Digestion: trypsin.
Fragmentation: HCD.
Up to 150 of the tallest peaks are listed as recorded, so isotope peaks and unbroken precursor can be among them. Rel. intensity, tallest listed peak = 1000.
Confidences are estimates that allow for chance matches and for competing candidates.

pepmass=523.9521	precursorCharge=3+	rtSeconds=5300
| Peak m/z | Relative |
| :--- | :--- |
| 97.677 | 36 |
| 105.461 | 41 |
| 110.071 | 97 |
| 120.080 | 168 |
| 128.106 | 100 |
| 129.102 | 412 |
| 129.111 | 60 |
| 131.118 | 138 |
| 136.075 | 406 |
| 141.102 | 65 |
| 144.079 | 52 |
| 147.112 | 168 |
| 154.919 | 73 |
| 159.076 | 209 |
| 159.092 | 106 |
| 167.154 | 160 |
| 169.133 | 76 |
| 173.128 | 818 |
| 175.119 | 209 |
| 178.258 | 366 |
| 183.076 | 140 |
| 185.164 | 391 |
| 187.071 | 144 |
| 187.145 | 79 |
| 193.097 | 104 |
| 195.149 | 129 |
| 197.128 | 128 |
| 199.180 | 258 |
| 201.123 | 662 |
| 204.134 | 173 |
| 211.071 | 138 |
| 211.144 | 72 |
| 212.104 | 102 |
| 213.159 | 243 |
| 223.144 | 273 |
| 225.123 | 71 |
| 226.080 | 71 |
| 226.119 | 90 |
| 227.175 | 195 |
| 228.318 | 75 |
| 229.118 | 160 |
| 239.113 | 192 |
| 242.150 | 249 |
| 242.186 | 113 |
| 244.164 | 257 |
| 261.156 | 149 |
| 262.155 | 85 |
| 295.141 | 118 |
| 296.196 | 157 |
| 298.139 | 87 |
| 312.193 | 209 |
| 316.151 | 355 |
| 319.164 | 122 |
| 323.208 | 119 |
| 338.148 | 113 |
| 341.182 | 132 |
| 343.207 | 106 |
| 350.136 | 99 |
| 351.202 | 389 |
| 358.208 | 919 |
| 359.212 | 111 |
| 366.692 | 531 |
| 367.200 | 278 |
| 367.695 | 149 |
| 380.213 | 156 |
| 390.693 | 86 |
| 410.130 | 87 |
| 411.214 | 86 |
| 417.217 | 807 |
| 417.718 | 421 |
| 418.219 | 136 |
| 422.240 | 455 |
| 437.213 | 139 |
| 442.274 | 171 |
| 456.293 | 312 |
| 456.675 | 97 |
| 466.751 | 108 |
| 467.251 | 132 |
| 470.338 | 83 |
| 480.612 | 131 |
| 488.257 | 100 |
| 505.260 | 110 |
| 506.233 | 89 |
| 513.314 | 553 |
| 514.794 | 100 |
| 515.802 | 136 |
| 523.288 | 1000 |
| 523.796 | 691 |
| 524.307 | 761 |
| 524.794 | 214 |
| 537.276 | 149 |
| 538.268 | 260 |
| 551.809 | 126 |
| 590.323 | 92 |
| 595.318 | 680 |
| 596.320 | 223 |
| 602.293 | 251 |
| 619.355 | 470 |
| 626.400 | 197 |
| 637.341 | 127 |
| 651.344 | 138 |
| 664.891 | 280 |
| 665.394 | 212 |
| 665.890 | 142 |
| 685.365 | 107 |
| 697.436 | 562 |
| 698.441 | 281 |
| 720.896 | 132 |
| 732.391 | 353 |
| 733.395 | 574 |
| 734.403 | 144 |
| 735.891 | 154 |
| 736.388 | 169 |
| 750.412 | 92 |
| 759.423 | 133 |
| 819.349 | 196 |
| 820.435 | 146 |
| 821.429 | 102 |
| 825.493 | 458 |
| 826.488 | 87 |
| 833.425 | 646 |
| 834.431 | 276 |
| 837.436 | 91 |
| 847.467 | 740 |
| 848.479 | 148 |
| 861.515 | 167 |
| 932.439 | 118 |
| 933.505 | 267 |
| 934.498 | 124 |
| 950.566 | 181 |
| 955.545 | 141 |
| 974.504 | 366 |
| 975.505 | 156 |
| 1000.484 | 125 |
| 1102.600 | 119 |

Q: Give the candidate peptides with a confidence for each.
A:
* VTAEHVLWYIPNK (confidence 99%)

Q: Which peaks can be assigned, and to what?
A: y1 147.112, y2 261.156, y3 358.208, y6 820.435, y11++ 685.365, y12++ 735.891, b2 201.123, b5 538.268, b6++ 319.164, b7 750.412, y1-H2O 129.102, y3-NH3 341.182, a2 173.128, a3 244.164, int. AEH 338.148, int. AEHV 437.213, immonium H 110.071, immonium Y 136.075, immonium W 159.092, y3 iso1 359.212, y12++ iso1 736.388

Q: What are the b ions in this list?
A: b2, b5, b6 and b7.

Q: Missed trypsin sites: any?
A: None were missed.

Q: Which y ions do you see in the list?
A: y1, y2, y3, y6, y11 and y12.